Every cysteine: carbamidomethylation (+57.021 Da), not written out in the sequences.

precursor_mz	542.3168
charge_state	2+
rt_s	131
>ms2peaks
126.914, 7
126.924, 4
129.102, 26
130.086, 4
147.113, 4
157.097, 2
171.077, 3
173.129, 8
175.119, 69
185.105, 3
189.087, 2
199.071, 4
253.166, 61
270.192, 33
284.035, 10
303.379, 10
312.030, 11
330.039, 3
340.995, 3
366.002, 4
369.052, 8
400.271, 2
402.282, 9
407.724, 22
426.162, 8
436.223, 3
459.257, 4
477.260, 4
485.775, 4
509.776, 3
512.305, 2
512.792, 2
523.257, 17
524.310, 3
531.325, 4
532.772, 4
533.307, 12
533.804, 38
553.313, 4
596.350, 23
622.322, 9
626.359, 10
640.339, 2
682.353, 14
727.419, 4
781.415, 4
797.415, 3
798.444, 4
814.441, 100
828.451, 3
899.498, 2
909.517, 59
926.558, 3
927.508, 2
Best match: IRPGEEVKR - 0.99
Mods: none | Calculated mass: 1082.6196 Da | Mass error: -0.5 ppm | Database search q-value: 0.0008 | Precursor neutral mass: 1082.619 Da | Order not shown by the fragments: P3-E5
Fragment matches: 175.119 [y1], 253.166 [b2-NH3], 270.192 [b2], 402.282 [y3], 407.724 [y7 2+], 477.260 [y8-NH3 2+], 485.775 [y8 2+], 531.325 [y4], 533.307 [parent-H2O 2+], 533.804 [parent-NH3 2+], 553.313 [b5], 682.353 [b6], 781.415 [b7], 797.415 [y7-NH3], 814.441 [y7], 909.517 [b8]

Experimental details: Digest: trypsin. Fragmentation was done with HCD.